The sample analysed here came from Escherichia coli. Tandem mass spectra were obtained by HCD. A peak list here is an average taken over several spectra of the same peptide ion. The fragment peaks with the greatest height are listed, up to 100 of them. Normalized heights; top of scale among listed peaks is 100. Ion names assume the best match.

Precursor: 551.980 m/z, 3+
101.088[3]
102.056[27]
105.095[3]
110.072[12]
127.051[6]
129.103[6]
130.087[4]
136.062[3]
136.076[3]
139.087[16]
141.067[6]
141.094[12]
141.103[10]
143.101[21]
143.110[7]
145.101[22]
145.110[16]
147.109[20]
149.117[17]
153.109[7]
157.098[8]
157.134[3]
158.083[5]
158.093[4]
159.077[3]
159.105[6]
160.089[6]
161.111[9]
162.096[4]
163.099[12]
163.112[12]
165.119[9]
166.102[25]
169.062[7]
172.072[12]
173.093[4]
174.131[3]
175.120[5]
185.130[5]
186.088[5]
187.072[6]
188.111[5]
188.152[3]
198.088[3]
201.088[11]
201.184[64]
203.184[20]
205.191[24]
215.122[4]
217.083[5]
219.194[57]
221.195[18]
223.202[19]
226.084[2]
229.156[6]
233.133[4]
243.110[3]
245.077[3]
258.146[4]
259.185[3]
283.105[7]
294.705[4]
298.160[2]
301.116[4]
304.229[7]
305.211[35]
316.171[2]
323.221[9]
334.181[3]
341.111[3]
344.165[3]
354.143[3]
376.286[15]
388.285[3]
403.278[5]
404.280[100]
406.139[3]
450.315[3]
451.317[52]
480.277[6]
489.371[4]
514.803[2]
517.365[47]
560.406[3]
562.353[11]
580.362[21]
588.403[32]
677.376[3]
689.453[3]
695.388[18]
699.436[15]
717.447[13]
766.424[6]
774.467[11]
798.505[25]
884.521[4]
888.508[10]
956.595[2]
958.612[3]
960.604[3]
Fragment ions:
y1: 451.317
y2: 580.362
y3: 695.388
y4: 766.424
b1: 404.280
b2: 517.365
b3: 588.403
b4: 717.447
b5: 774.467
b6: 888.508
y2-H2O: 562.353
y3-H2O: 677.376
b4-H2O: 699.436
a1: 376.286
a2: 489.371
a3: 560.406
a4: 689.453
internal GNA: 243.110
internal EGN-H2O: 283.105
internal EGN: 301.116
imm(E): 102.056
whole tag: 305.211
Putative peptide: [iTRAQ8plex]-VLAEGNADEK[iTRAQ8plex] (prob. 99%)
Modifications: an iTRAQ 8-plex tag on the N-terminus and an iTRAQ 8-plex tag on K10
Elemental formula: C57[13C]14H120N18[15N]2O24
Calculated mass: 1652.9195 Da
Explained intensity: 39%
Organism: Escherichia coli
Residues the ladder does not order: none